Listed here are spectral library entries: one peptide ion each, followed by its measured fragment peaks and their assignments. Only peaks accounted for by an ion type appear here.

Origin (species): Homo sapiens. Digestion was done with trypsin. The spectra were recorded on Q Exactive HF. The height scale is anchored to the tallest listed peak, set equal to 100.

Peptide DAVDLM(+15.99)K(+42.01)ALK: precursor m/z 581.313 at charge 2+
159.0768, 100.00 <a2>
187.0713, 82.52 <b2>
876.4844, 70.28 <y7>
86.0969, 56.30 <imm(L/I)>
812.4805, 52.18 <y7-CH4SO>
84.0814, 40.79 <imm(K-NH3)>
129.1027, 32.50 <y1-H2O>
147.1129, 30.57 <y1>
143.1180, 28.46 <imm(K(ac))>
130.0862, 27.75 <y1-NH3>
126.0915, 24.98 <imm(K(ac)-NH3)>
761.4544, 23.51 <y6>
697.4623, 23.49 <y6-CH4SO>
648.3741, 21.34 <y5>
286.1396, 18.19 <b3>
584.3759, 16.81 <y5-CH4SO>
501.3352, 15.58 <y4>
331.2317, 15.32 <y3>
171.1125, 15.02 <internal AV>
975.5486, 10.95 <y8>
215.1043, 10.54 <internal VD>
260.1954, 10.53 <y2>
911.5535, 9.39 <y8-CH4SO>
401.1660, 9.12 <b4>
88.0395, 8.97 <a1>
Probability correct: 99%